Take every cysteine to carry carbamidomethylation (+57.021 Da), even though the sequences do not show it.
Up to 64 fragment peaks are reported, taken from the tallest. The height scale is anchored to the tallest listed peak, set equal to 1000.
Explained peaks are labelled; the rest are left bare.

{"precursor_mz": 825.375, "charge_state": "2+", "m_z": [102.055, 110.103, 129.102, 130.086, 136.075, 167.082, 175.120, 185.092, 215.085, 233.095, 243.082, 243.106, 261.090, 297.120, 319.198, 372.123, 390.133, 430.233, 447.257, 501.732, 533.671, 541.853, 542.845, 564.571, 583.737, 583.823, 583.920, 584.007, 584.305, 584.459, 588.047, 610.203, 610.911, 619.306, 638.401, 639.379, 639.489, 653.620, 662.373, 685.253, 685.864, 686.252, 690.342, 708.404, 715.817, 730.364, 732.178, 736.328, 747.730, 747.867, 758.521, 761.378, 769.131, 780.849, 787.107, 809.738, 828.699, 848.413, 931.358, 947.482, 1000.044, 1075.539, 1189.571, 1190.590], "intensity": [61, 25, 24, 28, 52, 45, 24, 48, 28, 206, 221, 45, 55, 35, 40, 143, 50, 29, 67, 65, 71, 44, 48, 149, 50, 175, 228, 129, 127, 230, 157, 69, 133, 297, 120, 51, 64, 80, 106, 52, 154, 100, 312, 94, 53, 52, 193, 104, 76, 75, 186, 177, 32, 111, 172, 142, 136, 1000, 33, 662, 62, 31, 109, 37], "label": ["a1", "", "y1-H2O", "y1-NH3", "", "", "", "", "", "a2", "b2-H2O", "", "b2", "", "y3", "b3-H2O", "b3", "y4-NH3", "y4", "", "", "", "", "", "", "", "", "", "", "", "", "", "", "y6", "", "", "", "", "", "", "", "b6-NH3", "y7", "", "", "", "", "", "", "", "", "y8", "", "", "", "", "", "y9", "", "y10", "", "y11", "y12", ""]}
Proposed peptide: EMEANQVSAAGDQTAK 99%
Calculated monoisotopic mass: 1648.7363 Da
Intensity explained: 46%
Bonds covered: 11 of 15
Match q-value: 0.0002
Organism: Trypanosoma brucei

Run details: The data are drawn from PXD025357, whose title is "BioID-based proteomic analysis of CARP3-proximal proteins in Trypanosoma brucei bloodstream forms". The biological material was derived from Trypanosoma brucei. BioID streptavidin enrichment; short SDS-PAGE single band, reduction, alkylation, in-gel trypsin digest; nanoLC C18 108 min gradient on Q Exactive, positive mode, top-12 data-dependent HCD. Recorded for this sample: material: cells; time: bloodstream form. The digest was prepared with trypsin. Spectrometer: Q Exactive. The software merged each recognised isotope cluster into one peak at charge 1.